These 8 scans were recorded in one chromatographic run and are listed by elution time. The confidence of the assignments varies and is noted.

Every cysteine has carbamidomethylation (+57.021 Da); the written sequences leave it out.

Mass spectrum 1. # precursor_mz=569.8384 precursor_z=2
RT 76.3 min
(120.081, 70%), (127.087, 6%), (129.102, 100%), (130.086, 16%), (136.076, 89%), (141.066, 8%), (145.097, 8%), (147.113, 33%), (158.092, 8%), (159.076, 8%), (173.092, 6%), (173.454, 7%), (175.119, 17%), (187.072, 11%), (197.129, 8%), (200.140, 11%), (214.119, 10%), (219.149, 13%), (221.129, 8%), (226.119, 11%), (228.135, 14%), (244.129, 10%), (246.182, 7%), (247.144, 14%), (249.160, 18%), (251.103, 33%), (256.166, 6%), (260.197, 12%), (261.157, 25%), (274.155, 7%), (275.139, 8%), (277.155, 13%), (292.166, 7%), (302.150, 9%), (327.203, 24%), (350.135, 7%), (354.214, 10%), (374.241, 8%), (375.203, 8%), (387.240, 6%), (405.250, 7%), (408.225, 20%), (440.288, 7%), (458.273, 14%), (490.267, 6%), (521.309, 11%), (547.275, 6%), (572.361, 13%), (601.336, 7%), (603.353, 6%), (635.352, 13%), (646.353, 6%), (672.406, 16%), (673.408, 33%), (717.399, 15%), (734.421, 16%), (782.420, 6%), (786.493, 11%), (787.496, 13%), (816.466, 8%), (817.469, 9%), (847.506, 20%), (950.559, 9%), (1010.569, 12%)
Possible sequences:
- KYIVNLFNK | 90%
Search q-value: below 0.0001
Annotation:
(120.081, 70%) = imm F, (127.087, 6%) = n/a, (129.102, 100%) = y1-H2O, (130.086, 16%) = y1-NH3, (136.076, 89%) = imm Y, (141.066, 8%) = n/a, (145.097, 8%) = n/a, (147.113, 33%) = y1, (158.092, 8%) = n/a, (159.076, 8%) = n/a, (173.092, 6%) = n/a, (173.454, 7%) = n/a, (175.119, 17%) = n/a, (187.072, 11%) = n/a, (197.129, 8%) = n/a, (200.140, 11%) = int(NL-CO), (214.119, 10%) = int(VN), (219.149, 13%) = n/a, (221.129, 8%) = n/a, (226.119, 11%) = n/a, (228.135, 14%) = int(NL), (244.129, 10%) = y2-NH3, (246.182, 7%) = n/a, (247.144, 14%) = n/a, (249.160, 18%) = int(YI-CO), (251.103, 33%) = n/a, (256.166, 6%) = n/a, (260.197, 12%) = n/a, (261.157, 25%) = y2, (274.155, 7%) = b2-H2O, (275.139, 8%) = b2-NH3, (277.155, 13%) = int(YI), (292.166, 7%) = b2, (302.150, 9%) = n/a, (327.203, 24%) = int(IVN), (350.135, 7%) = n/a, (354.214, 10%) = n/a, (374.241, 8%) = n/a, (375.203, 8%) = int(NLF), (387.240, 6%) = b3-H2O, (405.250, 7%) = b3, (408.225, 20%) = y3, (440.288, 7%) = int(IVNL), (458.273, 14%) = n/a, (490.267, 6%) = int(YIVN), (521.309, 11%) = y4, (547.275, 6%) = n/a, (572.361, 13%) = n/a, (601.336, 7%) = b5-NH3, (603.353, 6%) = n/a, (635.352, 13%) = y5, (646.353, 6%) = n/a, (672.406, 16%) = n/a, (673.408, 33%) = n/a, (717.399, 15%) = y6-NH3, (734.421, 16%) = y6, (782.420, 6%) = n/a, (786.493, 11%) = n/a, (787.496, 13%) = n/a, (816.466, 8%) = n/a, (817.469, 9%) = n/a, (847.506, 20%) = y7, (950.559, 9%) = n/a, (1010.569, 12%) = y8

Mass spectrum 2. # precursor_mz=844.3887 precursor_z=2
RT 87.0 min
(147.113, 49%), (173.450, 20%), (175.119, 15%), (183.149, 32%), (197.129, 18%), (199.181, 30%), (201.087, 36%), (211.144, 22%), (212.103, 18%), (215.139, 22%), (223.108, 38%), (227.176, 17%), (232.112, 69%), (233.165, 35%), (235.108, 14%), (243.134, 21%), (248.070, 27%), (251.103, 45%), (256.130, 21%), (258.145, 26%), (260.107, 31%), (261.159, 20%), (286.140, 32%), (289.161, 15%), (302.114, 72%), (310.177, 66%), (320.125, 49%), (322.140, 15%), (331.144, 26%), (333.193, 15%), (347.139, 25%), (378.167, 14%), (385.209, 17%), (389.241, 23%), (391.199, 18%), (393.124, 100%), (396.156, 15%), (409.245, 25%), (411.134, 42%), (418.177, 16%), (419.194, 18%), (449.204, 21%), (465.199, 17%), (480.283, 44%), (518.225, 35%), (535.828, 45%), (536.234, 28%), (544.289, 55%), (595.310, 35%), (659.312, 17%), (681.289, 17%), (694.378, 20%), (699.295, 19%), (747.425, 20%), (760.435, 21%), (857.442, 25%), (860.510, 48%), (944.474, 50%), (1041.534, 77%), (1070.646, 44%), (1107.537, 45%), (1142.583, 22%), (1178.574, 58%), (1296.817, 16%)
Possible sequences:
- YSCVAYSYVDAVYK | 99%
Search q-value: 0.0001
Annotation:
(147.113, 49%) = y1, (173.450, 20%) = n/a, (175.119, 15%) = n/a, (183.149, 32%) = n/a, (197.129, 18%) = n/a, (199.181, 30%) = n/a, (201.087, 36%) = n/a, (211.144, 22%) = n/a, (212.103, 18%) = n/a, (215.139, 22%) = n/a, (223.108, 38%) = a2, (227.176, 17%) = n/a, (232.112, 69%) = n/a, (233.165, 35%) = n/a, (235.108, 14%) = n/a, (243.134, 21%) = n/a, (248.070, 27%) = n/a, (251.103, 45%) = b2, (256.130, 21%) = n/a, (258.145, 26%) = n/a, (260.107, 31%) = n/a, (261.159, 20%) = n/a, (286.140, 32%) = int(VDA), (289.161, 15%) = n/a, (302.114, 72%) = n/a, (310.177, 66%) = y2, (320.125, 49%) = n/a, (322.140, 15%) = int(AYS), (331.144, 26%) = int(CVA), (333.193, 15%) = n/a, (347.139, 25%) = int(SCV), (378.167, 14%) = int(YVD), (385.209, 17%) = int(VDAV), (389.241, 23%) = n/a, (391.199, 18%) = n/a, (393.124, 100%) = b3-H2O, (396.156, 15%) = n/a, (409.245, 25%) = y3, (411.134, 42%) = b3, (418.177, 16%) = int(SCVA), (419.194, 18%) = n/a, (449.204, 21%) = int(YVDA), (465.199, 17%) = int(SYVD), (480.283, 44%) = y4, (518.225, 35%) = n/a, (535.828, 45%) = n/a, (536.234, 28%) = n/a, (544.289, 55%) = n/a, (595.310, 35%) = y5, (659.312, 17%) = n/a, (681.289, 17%) = n/a, (694.378, 20%) = y6, (699.295, 19%) = n/a, (747.425, 20%) = n/a, (760.435, 21%) = n/a, (857.442, 25%) = y7, (860.510, 48%) = n/a, (944.474, 50%) = y8, (1041.534, 77%) = n/a, (1070.646, 44%) = n/a, (1107.537, 45%) = y9, (1142.583, 22%) = n/a, (1178.574, 58%) = y10, (1296.817, 16%) = n/a

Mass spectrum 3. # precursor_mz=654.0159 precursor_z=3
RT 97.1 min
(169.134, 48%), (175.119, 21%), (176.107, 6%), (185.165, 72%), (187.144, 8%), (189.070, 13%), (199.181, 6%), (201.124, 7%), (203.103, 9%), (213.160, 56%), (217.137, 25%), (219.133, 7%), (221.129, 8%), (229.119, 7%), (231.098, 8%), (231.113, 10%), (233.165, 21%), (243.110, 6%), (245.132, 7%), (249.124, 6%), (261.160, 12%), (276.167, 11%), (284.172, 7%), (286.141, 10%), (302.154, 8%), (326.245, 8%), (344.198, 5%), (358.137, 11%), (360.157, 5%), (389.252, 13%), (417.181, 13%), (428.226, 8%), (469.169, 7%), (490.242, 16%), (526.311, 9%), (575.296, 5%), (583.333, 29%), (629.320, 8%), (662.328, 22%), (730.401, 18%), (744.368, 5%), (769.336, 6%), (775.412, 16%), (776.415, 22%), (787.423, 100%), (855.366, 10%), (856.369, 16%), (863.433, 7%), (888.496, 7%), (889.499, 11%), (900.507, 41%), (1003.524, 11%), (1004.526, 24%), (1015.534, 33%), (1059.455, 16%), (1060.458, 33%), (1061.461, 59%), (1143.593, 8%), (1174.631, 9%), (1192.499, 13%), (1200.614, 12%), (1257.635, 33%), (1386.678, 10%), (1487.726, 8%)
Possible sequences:
- VIIFTEGGQDIGFGHLTR | 99%
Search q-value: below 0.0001
Annotation:
(169.134, 48%) = n/a, (175.119, 21%) = y1, (176.107, 6%) = n/a, (185.165, 72%) = a2, (187.144, 8%) = n/a, (189.070, 13%) = n/a, (199.181, 6%) = n/a, (201.124, 7%) = int(DI-CO), (203.103, 9%) = int(TE-CO), (213.160, 56%) = b2, (217.137, 25%) = n/a, (219.133, 7%) = n/a, (221.129, 8%) = int(FT-CO), (229.119, 7%) = int(DI), (231.098, 8%) = int(TE), (231.113, 10%) = int(FT-H2O), (233.165, 21%) = int(IF-CO), (243.110, 6%) = int(GGQ), (245.132, 7%) = n/a, (249.124, 6%) = int(FT), (261.160, 12%) = int(IF), (276.167, 11%) = y2, (284.172, 7%) = n/a, (286.141, 10%) = int(DIG), (302.154, 8%) = n/a, (326.245, 8%) = b3, (344.198, 5%) = n/a, (358.137, 11%) = int(GGQD), (360.157, 5%) = n/a, (389.252, 13%) = y3, (417.181, 13%) = n/a, (428.226, 8%) = n/a, (469.169, 7%) = n/a, (490.242, 16%) = n/a, (526.311, 9%) = y4, (575.296, 5%) = n/a, (583.333, 29%) = y5, (629.320, 8%) = y12++, (662.328, 22%) = n/a, (730.401, 18%) = y6, (744.368, 5%) = y14++, (769.336, 6%) = n/a, (775.412, 16%) = n/a, (776.415, 22%) = n/a, (787.423, 100%) = y7, (855.366, 10%) = n/a, (856.369, 16%) = n/a, (863.433, 7%) = n/a, (888.496, 7%) = n/a, (889.499, 11%) = n/a, (900.507, 41%) = y8, (1003.524, 11%) = n/a, (1004.526, 24%) = n/a, (1015.534, 33%) = y9, (1059.455, 16%) = n/a, (1060.458, 33%) = n/a, (1061.461, 59%) = n/a, (1143.593, 8%) = y10, (1174.631, 9%) = n/a, (1192.499, 13%) = n/a, (1200.614, 12%) = y11, (1257.635, 33%) = y12, (1386.678, 10%) = y13, (1487.726, 8%) = y14
Probably co-isolated: MGIDLLSFSGHK (2+), giving 189.07: b2; 284.17: y2; 302.15: b3; 417.18: b4; 428.23: y4; 575.30: y5; 662.33: y6; 775.41: y7; 888.50: y8; 1003.52: y9

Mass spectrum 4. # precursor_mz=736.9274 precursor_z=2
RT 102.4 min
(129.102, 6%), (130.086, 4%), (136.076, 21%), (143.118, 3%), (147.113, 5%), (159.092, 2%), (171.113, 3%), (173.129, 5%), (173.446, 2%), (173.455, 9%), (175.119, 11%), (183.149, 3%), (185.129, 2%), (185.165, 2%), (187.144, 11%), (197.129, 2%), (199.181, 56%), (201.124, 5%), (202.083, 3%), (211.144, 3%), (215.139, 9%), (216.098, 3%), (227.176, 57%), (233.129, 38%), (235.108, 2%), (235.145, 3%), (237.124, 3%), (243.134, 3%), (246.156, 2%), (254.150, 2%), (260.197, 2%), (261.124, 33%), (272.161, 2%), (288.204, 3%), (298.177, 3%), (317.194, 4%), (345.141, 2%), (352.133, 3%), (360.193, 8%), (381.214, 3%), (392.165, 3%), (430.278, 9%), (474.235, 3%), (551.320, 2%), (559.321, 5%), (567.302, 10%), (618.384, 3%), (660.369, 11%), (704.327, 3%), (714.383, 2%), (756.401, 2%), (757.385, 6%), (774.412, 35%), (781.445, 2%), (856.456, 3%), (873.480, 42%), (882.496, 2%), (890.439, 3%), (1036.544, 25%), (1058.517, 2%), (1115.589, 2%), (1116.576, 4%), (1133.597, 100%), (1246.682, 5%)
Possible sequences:
- LLIPYVNTEIAAR | 99%
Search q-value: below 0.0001
Annotation:
(129.102, 6%) = n/a, (130.086, 4%) = n/a, (136.076, 21%) = imm Y, (143.118, 3%) = n/a, (147.113, 5%) = n/a, (159.092, 2%) = n/a, (171.113, 3%) = n/a, (173.129, 5%) = n/a, (173.446, 2%) = n/a, (173.455, 9%) = n/a, (175.119, 11%) = y1, (183.149, 3%) = int(IP-CO), (185.129, 2%) = int(IA), (185.165, 2%) = n/a, (187.144, 11%) = n/a, (197.129, 2%) = n/a, (199.181, 56%) = a2, (201.124, 5%) = n/a, (202.083, 3%) = n/a, (211.144, 3%) = int(IP), (215.139, 9%) = int(EI-CO), (216.098, 3%) = int(NT), (227.176, 57%) = b2, (233.129, 38%) = int(PY-CO), (235.108, 2%) = n/a, (235.145, 3%) = n/a, (237.124, 3%) = n/a, (243.134, 3%) = int(EI), (246.156, 2%) = y2, (254.150, 2%) = n/a, (260.197, 2%) = n/a, (261.124, 33%) = int(PY), (272.161, 2%) = n/a, (288.204, 3%) = n/a, (298.177, 3%) = n/a, (317.194, 4%) = y3, (345.141, 2%) = int(NTE), (352.133, 3%) = n/a, (360.193, 8%) = int(PYV), (381.214, 3%) = n/a, (392.165, 3%) = n/a, (430.278, 9%) = y4, (474.235, 3%) = int(PYVN), (551.320, 2%) = n/a, (559.321, 5%) = y5, (567.302, 10%) = y10++, (618.384, 3%) = n/a, (660.369, 11%) = y6, (704.327, 3%) = int(PYVNTE), (714.383, 2%) = n/a, (756.401, 2%) = y7-H2O, (757.385, 6%) = y7-NH3, (774.412, 35%) = y7, (781.445, 2%) = n/a, (856.456, 3%) = y8-NH3, (873.480, 42%) = y8, (882.496, 2%) = n/a, (890.439, 3%) = n/a, (1036.544, 25%) = y9, (1058.517, 2%) = n/a, (1115.589, 2%) = y10-H2O, (1116.576, 4%) = y10-NH3, (1133.597, 100%) = y10, (1246.682, 5%) = y11

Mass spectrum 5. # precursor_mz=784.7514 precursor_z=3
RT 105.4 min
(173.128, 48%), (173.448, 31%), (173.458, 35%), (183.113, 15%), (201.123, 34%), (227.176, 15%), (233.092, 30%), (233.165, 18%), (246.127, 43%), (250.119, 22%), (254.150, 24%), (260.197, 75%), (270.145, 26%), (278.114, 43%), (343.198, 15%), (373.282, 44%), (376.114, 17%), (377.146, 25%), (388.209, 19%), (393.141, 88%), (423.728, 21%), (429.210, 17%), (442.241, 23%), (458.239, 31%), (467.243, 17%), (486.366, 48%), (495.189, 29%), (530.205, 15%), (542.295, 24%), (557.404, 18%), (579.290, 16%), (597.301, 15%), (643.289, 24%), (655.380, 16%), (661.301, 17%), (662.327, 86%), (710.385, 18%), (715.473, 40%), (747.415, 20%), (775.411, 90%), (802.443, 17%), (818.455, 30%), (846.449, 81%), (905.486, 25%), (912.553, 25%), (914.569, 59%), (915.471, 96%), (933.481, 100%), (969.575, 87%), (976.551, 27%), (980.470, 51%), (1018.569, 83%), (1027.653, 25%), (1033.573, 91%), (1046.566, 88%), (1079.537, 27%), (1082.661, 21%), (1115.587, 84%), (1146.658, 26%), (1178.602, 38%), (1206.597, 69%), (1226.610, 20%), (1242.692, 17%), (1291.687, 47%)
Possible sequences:
- RGVEYGLASLCIGGGM(ox)GTALILK | 99%
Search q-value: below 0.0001
Annotation:
(173.128, 48%) = int(SL-CO), (173.448, 31%) = n/a, (173.458, 35%) = n/a, (183.113, 15%) = int(SL-H2O), (201.123, 34%) = int(SL), (227.176, 15%) = int(LI), (233.092, 30%) = n/a, (233.165, 18%) = n/a, (246.127, 43%) = n/a, (250.119, 22%) = n/a, (254.150, 24%) = n/a, (260.197, 75%) = y2, (270.145, 26%) = n/a, (278.114, 43%) = n/a, (343.198, 15%) = int(GTAL), (373.282, 44%) = y3, (376.114, 17%) = n/a, (377.146, 25%) = n/a, (388.209, 19%) = b7++, (393.141, 88%) = n/a, (423.728, 21%) = b8++, (429.210, 17%) = n/a, (442.241, 23%) = b4, (458.239, 31%) = b9-H2O++, (467.243, 17%) = b9++, (486.366, 48%) = y4, (495.189, 29%) = n/a, (530.205, 15%) = n/a, (542.295, 24%) = n/a, (557.404, 18%) = y5, (579.290, 16%) = n/a, (597.301, 15%) = n/a, (643.289, 24%) = n/a, (655.380, 16%) = n/a, (661.301, 17%) = n/a, (662.327, 86%) = b6, (710.385, 18%) = y14++, (715.473, 40%) = y7, (747.415, 20%) = a7, (775.411, 90%) = b7, (802.443, 17%) = n/a, (818.455, 30%) = a8, (846.449, 81%) = b8, (905.486, 25%) = a9, (912.553, 25%) = y10-CH4SO, (914.569, 59%) = n/a, (915.471, 96%) = b9-H2O, (933.481, 100%) = b9, (969.575, 87%) = y11-CH4SO, (976.551, 27%) = y10, (980.470, 51%) = n/a, (1018.569, 83%) = a10, (1027.653, 25%) = n/a, (1033.573, 91%) = y11, (1046.566, 88%) = b10, (1079.537, 27%) = n/a, (1082.661, 21%) = y12-CH4SO, (1115.587, 84%) = n/a, (1146.658, 26%) = y12, (1178.602, 38%) = a11, (1206.597, 69%) = b11, (1226.610, 20%) = n/a, (1242.692, 17%) = y13-CH4SO, (1291.687, 47%) = n/a

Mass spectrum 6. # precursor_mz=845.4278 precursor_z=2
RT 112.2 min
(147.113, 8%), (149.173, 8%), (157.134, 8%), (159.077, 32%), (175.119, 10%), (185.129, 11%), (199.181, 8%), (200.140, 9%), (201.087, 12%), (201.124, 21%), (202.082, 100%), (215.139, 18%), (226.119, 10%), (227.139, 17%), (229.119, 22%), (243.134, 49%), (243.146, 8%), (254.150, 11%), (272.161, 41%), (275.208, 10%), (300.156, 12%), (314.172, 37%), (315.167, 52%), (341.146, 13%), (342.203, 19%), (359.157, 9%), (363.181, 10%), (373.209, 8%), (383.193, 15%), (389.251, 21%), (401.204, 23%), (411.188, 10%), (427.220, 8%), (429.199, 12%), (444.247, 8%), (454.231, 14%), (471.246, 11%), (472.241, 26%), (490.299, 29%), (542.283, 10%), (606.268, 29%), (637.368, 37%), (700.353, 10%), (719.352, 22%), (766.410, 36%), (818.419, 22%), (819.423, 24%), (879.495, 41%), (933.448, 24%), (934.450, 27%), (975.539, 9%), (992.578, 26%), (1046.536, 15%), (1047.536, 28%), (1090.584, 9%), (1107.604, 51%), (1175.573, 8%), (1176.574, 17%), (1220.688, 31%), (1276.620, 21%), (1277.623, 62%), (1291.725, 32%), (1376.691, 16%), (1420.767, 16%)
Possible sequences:
- SNLVTEIDVLGGEMGR | 99%
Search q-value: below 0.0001
Annotation:
(147.113, 8%) = n/a, (149.173, 8%) = n/a, (157.134, 8%) = n/a, (159.077, 32%) = n/a, (175.119, 10%) = y1, (185.129, 11%) = n/a, (199.181, 8%) = n/a, (200.140, 9%) = n/a, (201.087, 12%) = n/a, (201.124, 21%) = n/a, (202.082, 100%) = b2, (215.139, 18%) = n/a, (226.119, 10%) = n/a, (227.139, 17%) = n/a, (229.119, 22%) = n/a, (243.134, 49%) = n/a, (243.146, 8%) = n/a, (254.150, 11%) = n/a, (272.161, 41%) = n/a, (275.208, 10%) = n/a, (300.156, 12%) = n/a, (314.172, 37%) = n/a, (315.167, 52%) = b3, (341.146, 13%) = n/a, (342.203, 19%) = n/a, (359.157, 9%) = n/a, (363.181, 10%) = y3, (373.209, 8%) = n/a, (383.193, 15%) = n/a, (389.251, 21%) = n/a, (401.204, 23%) = y8-NH3++, (411.188, 10%) = n/a, (427.220, 8%) = n/a, (429.199, 12%) = n/a, (444.247, 8%) = n/a, (454.231, 14%) = n/a, (471.246, 11%) = n/a, (472.241, 26%) = n/a, (490.299, 29%) = n/a, (542.283, 10%) = n/a, (606.268, 29%) = y6, (637.368, 37%) = n/a, (700.353, 10%) = n/a, (719.352, 22%) = y7, (766.410, 36%) = n/a, (818.419, 22%) = y8, (819.423, 24%) = n/a, (879.495, 41%) = n/a, (933.448, 24%) = y9, (934.450, 27%) = y9 isotope, (975.539, 9%) = n/a, (992.578, 26%) = n/a, (1046.536, 15%) = y10, (1047.536, 28%) = n/a, (1090.584, 9%) = n/a, (1107.604, 51%) = n/a, (1175.573, 8%) = y11, (1176.574, 17%) = n/a, (1220.688, 31%) = n/a, (1276.620, 21%) = y12, (1277.623, 62%) = n/a, (1291.725, 32%) = n/a, (1376.691, 16%) = n/a, (1420.767, 16%) = n/a

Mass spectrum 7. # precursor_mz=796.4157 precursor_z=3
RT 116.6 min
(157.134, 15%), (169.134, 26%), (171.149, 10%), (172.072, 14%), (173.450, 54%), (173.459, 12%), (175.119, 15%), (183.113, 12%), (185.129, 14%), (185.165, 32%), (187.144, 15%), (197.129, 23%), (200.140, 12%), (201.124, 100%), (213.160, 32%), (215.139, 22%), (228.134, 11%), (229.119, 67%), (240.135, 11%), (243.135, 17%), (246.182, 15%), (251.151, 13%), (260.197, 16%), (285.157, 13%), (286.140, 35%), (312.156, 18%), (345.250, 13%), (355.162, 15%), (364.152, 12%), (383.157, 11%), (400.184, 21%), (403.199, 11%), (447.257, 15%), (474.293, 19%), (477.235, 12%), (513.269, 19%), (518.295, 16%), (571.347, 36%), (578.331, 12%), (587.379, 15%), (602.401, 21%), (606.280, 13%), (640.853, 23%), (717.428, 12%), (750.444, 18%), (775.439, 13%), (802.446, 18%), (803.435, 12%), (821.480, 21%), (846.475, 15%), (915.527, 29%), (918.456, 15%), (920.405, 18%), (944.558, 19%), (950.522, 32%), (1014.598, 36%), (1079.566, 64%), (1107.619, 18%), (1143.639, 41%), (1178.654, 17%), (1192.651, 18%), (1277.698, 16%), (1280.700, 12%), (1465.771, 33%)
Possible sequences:
- LATMNIGHLYLELDGDLAAQTK | 60%
- another sequence or form | 40%
Annotation:
(157.134, 15%) = a2, (169.134, 26%) = n/a, (171.149, 10%) = n/a, (172.072, 14%) = n/a, (173.450, 54%) = n/a, (173.459, 12%) = n/a, (175.119, 15%) = n/a, (183.113, 12%) = n/a, (185.129, 14%) = b2, (185.165, 32%) = n/a, (187.144, 15%) = n/a, (197.129, 23%) = n/a, (200.140, 12%) = n/a, (201.124, 100%) = n/a, (213.160, 32%) = n/a, (215.139, 22%) = n/a, (228.134, 11%) = n/a, (229.119, 67%) = n/a, (240.135, 11%) = n/a, (243.135, 17%) = n/a, (246.182, 15%) = n/a, (251.151, 13%) = n/a, (260.197, 16%) = n/a, (285.157, 13%) = n/a, (286.140, 35%) = n/a, (312.156, 18%) = n/a, (345.250, 13%) = n/a, (355.162, 15%) = n/a, (364.152, 12%) = n/a, (383.157, 11%) = n/a, (400.184, 21%) = n/a, (403.199, 11%) = n/a, (447.257, 15%) = y4, (474.293, 19%) = n/a, (477.235, 12%) = n/a, (513.269, 19%) = n/a, (518.295, 16%) = y5, (571.347, 36%) = n/a, (578.331, 12%) = n/a, (587.379, 15%) = n/a, (602.401, 21%) = n/a, (606.280, 13%) = n/a, (640.853, 23%) = n/a, (717.428, 12%) = n/a, (750.444, 18%) = n/a, (775.439, 13%) = n/a, (802.446, 18%) = n/a, (803.435, 12%) = y8, (821.480, 21%) = n/a, (846.475, 15%) = n/a, (915.527, 29%) = n/a, (918.456, 15%) = y9, (920.405, 18%) = n/a, (944.558, 19%) = n/a, (950.522, 32%) = n/a, (1014.598, 36%) = n/a, (1079.566, 64%) = n/a, (1107.619, 18%) = n/a, (1143.639, 41%) = n/a, (1178.654, 17%) = n/a, (1192.651, 18%) = n/a, (1277.698, 16%) = n/a, (1280.700, 12%) = n/a, (1465.771, 33%) = n/a
Probably co-isolated: IDGYTDFIGTEAYNLDLSVKR (3+), giving 175.12: y1; 229.12: b2; 286.14: b3; 602.40: y5; 717.43: y6; 944.56: y8; 1107.62: y9; 1178.65: y10; 1465.77: y13

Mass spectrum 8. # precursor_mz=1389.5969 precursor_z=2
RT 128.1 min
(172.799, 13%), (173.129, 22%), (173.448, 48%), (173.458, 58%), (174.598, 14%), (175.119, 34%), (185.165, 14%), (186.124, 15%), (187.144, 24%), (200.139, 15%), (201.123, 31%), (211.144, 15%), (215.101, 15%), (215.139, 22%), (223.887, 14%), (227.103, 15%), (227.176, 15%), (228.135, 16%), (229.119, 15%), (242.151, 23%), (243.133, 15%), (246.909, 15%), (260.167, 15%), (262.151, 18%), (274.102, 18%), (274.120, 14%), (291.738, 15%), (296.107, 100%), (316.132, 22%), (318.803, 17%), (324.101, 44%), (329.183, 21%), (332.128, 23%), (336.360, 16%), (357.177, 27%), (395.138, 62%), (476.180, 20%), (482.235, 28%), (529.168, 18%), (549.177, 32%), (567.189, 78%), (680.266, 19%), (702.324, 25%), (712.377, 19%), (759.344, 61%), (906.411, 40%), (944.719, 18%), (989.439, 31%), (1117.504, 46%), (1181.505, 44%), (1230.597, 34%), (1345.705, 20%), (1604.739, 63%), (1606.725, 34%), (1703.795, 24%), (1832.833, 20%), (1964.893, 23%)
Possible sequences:
- CYAGDIAMEVSSEAIQM(ox)FGGYGYSR | 85%
- another sequence or form | 15%
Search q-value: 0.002
Annotation:
(172.799, 13%) = n/a, (173.129, 22%) = n/a, (173.448, 48%) = n/a, (173.458, 58%) = n/a, (174.598, 14%) = n/a, (175.119, 34%) = y1, (185.165, 14%) = n/a, (186.124, 15%) = n/a, (187.144, 24%) = n/a, (200.139, 15%) = n/a, (201.123, 31%) = n/a, (211.144, 15%) = n/a, (215.101, 15%) = n/a, (215.139, 22%) = n/a, (223.887, 14%) = n/a, (227.103, 15%) = n/a, (227.176, 15%) = n/a, (228.135, 16%) = n/a, (229.119, 15%) = n/a, (242.151, 23%) = n/a, (243.133, 15%) = n/a, (246.909, 15%) = n/a, (260.167, 15%) = n/a, (262.151, 18%) = y2, (274.102, 18%) = n/a, (274.120, 14%) = n/a, (291.738, 15%) = n/a, (296.107, 100%) = a2, (316.132, 22%) = n/a, (318.803, 17%) = n/a, (324.101, 44%) = b2, (329.183, 21%) = n/a, (332.128, 23%) = int(AME), (336.360, 16%) = n/a, (357.177, 27%) = int(AGDI), (395.138, 62%) = b3, (476.180, 20%) = n/a, (482.235, 28%) = y4, (529.168, 18%) = n/a, (549.177, 32%) = b5-H2O, (567.189, 78%) = b5, (680.266, 19%) = b6, (702.324, 25%) = y6, (712.377, 19%) = n/a, (759.344, 61%) = y7, (906.411, 40%) = y8, (944.719, 18%) = n/a, (989.439, 31%) = n/a, (1117.504, 46%) = y10-CH4SO, (1181.505, 44%) = y10, (1230.597, 34%) = y11-CH4SO, (1345.705, 20%) = n/a, (1604.739, 63%) = y15-CH4SO, (1606.725, 34%) = n/a, (1703.795, 24%) = y16-CH4SO, (1832.833, 20%) = n/a, (1964.893, 23%) = n/a

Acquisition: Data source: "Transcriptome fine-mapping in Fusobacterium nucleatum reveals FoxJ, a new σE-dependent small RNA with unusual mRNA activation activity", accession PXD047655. In terms of species, the sample is from Fusobacterium nucleatum subsp. nucleatum ATCC 23726. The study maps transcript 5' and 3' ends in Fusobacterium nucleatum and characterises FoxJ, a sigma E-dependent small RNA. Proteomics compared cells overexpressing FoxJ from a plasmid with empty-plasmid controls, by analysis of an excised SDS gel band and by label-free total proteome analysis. Sample details: strain: ATCC 23726; material: cells; genome: NZ_CP028109.1. Peptides were generated by digestion with trypsin. Instrument: Orbitrap Fusion; fragmentation: HCD.